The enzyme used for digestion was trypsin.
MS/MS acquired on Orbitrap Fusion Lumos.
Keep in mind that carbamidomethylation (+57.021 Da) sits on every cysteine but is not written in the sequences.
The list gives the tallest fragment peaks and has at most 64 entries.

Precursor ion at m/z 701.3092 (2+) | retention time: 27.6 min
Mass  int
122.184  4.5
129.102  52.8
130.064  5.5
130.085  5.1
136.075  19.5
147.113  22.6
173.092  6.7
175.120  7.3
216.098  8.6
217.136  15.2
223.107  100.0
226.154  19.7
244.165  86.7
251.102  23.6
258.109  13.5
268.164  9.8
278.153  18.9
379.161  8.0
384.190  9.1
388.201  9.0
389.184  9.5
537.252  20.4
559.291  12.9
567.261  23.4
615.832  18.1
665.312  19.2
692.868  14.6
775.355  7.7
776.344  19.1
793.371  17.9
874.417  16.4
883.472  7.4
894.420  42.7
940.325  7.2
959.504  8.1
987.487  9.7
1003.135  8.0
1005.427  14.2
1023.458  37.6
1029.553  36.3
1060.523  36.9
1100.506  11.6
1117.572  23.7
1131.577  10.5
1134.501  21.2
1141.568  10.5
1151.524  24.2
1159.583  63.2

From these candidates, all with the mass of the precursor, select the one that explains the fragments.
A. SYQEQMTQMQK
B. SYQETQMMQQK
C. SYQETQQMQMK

Answer: C
Matched b and y ions per candidate: 6 for A, 8 for B and 10 for C.

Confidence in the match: 99%
Peak assignments: y1-H2O+ 129.102, y1-NH3+ 130.085, immonium Y 136.075, y1+ 147.113, a2+ 223.107, b2+ 251.102, internal QE 258.109, y2+ 278.153, b3+ 379.161, y3-H2O+ 388.201, y3-NH3+ 389.184, y4+ 537.252, y9-H2O++ 567.261, y5+ 665.312, y6-NH3+ 776.344, y6+ 793.371, y7+ 894.420, y8+ 1023.458, y9-NH3+ 1134.501, y9+ 1151.524